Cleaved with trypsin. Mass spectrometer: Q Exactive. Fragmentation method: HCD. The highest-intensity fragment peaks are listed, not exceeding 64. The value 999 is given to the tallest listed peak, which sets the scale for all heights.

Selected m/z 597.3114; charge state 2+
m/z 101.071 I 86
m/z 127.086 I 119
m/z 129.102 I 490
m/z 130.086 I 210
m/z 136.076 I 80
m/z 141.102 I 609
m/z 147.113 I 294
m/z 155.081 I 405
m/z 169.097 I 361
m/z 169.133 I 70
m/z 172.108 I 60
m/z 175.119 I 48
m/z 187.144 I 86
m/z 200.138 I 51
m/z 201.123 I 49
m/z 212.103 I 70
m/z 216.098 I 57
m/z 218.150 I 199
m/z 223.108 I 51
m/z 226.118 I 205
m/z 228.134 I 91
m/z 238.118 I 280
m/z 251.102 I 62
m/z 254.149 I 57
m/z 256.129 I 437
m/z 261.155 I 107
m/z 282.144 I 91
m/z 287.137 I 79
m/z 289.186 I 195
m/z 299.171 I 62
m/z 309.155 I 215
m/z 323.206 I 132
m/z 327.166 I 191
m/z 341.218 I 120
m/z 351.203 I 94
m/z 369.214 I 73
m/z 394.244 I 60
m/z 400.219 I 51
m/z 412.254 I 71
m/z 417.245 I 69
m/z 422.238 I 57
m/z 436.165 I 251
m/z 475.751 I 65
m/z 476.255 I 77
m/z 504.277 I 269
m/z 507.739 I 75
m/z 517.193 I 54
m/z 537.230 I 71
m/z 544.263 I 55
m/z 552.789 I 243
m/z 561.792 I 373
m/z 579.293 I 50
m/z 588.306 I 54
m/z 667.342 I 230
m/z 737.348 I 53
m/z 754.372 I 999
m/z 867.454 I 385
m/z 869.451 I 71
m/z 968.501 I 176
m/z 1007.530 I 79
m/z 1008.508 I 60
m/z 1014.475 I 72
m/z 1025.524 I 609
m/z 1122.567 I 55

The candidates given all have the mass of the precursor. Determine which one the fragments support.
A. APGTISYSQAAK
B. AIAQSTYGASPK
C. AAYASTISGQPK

Option A, APGTISYSQAAK. Count of matched b and y ions: 15 for A, 3 for B and 3 for C.

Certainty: 0.99
Matched peaks:
101.071,imm Q
127.086,PG-CO internal
129.102,y1-H2O
130.086,y1-NH3
136.076,imm Y
141.102,a2
147.113,y1
155.081,PG internal
169.097,b2
200.138,y2-H2O
201.123,y2-NH3
216.098,SQ internal
218.150,y2
223.108,SY-CO internal
226.118,b3
238.118,PGT-H2O internal
251.102,SY internal
256.129,PGT internal
287.137,SQA internal
289.186,y3
299.171,a4
309.155,b4-H2O
327.166,b4
369.214,PGTI internal
400.219,y4-NH3
417.245,y4
422.238,b5-H2O
475.751,y9-H2O++
476.255,y9-H2O++ isotope
504.277,y5
552.789,y11-H2O++
561.792,y11++
588.306,precursor-H2O++
667.342,y6
737.348,y7-NH3
754.372,y7
867.454,y8
968.501,y9
1025.524,y10
1122.567,y11